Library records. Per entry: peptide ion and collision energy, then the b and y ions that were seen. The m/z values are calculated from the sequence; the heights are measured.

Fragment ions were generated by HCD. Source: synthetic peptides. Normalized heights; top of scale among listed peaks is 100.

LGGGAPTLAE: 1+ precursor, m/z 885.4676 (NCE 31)
148.06 5 y1+
171.11 3 b2+
219.10 4 y2+
285.16 3 b4+
332.18 12 y3+
356.19 19 b5+
433.23 2 y4+
453.25 3 b6+
530.28 100 y5+
554.29 15 b7+
601.32 3 y6+
667.38 16 b8+
738.41 7 b9+

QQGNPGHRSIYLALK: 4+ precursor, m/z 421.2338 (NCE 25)
147.11 20 y1+
166.12 2 y3++
222.66 2 y4++
257.12 1 b2+
260.20 10 y2+
304.19 3 y5++
331.23 24 y3+
367.56 5 y9+++
418.92 100 y11+++
428.19 11 b4+
444.32 19 y4+
456.93 3 y12+++
475.94 28 y13+++
481.73 2 b9++
482.30 6 y8++
512.61 7 b14+++
518.62 1 y14+++
538.27 4 b10++
550.83 50 y9++
579.34 22 y10++
607.38 9 y5+
619.80 5 b11++
627.87 48 y11++
676.35 4 b12++
711.87 4 b13++
713.40 4 y13++

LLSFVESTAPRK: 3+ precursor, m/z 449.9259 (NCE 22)
227.18 13 b2+
394.72 2 y7++
400.27 3 y3+
444.25 13 y8++
471.30 2 y4+
517.79 6 y9++
561.30 100 y10++
572.35 2 y5+
617.84 21 y11++
659.38 5 y6+
788.43 5 y7+
887.49 2 y8+

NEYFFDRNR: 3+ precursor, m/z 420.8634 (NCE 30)
175.12 5 y1+
223.14 16 y3++
244.09 3 b2+
280.65 6 y4++
289.16 2 y2+
354.18 34 y5++
427.72 100 y6++
445.26 2 y3+
509.25 46 y7++
560.29 1 y4+
573.77 13 y8++
707.36 1 y5+

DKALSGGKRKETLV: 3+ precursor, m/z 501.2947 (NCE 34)
118.09 16 y1+
231.17 9 y2+
244.13 23 b2+
315.17 15 b3+
428.25 3 b4+
465.79 3 y8++
494.30 6 y9++
521.31 1 b10++
537.82 30 y10++
594.36 39 y11++
629.88 100 y12++
636.36 4 b12++
692.90 6 b13++
693.92 3 y13++
987.59 2 y9+
1074.63 3 y10+

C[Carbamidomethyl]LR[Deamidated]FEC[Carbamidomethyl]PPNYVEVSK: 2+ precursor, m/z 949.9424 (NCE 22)
234.14 19 y2+
274.12 5 b2+
333.21 10 y3+
431.21 29 b3+
462.26 17 y4+
561.32 4 y5+
578.28 10 b4+
707.32 12 b5+
813.39 18 y13++
867.35 20 b6+
935.48 6 y8+
1032.54 100 y9+
1192.57 37 y10+
1321.61 21 y11+
1468.68 31 y12+

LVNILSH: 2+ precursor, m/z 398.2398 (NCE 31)
156.08 80 y1+
213.16 26 b2+
243.11 100 y2+
327.20 17 b3+
356.19 48 y3+
440.29 2 b4+
469.28 13 y4+
583.32 40 y5+
682.39 13 y6+

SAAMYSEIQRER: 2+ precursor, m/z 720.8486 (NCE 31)
159.08 35 b2+
175.12 59 y1+
230.11 100 b3+
304.16 11 y2+
361.15 26 b4+
415.73 3 y6++
459.24 6 y7++
460.26 3 y3+
524.22 7 b5+
540.78 15 y8++
588.32 6 y4+
606.30 19 y9++
633.79 1 b11++
641.81 32 y10++
677.33 9 y11++
701.41 17 y5+
740.29 4 b7+
830.45 7 y6+
853.38 1 b8+
917.48 19 y7+
1080.54 15 y8+
1137.54 5 b10+
1211.58 6 y9+
1266.58 34 b11+
1282.62 2 y10+

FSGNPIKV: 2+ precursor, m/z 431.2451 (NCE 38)
118.09 6 y1+
228.66 2 y4++
235.11 22 b2+
246.18 100 y2+
292.13 3 b3+
359.27 7 y3+
406.17 12 b4+
456.32 39 y4+
503.22 3 b5+
570.36 2 y5+
627.38 7 y6+
714.41 16 y7+

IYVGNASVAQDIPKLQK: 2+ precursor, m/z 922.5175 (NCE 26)
277.15 40 b2+
388.26 10 y3+
613.40 100 y5+
618.32 20 b6+
726.49 30 y6+
734.91 40 y14++
784.44 90 y15++
841.51 20 y7+
865.98 20 y16++
969.57 20 y8+
1040.61 60 y9+
1118.55 20 b11+
1139.68 20 y10+
1226.71 40 y11+
1231.63 20 b12+
1297.75 10 y12+
1468.81 20 y14+

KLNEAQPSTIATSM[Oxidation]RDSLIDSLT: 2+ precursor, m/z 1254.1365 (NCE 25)
485.27 14 b4+
556.31 14 b5+
684.37 57 b6+
880.44 14 b16++
980.49 7 b18++
1037.04 36 b19++
1082.58 7 b10+
1094.55 100 b20++
1138.07 14 b21++
1153.62 7 b11+
1194.61 64 b22++
1253.60 43 y11+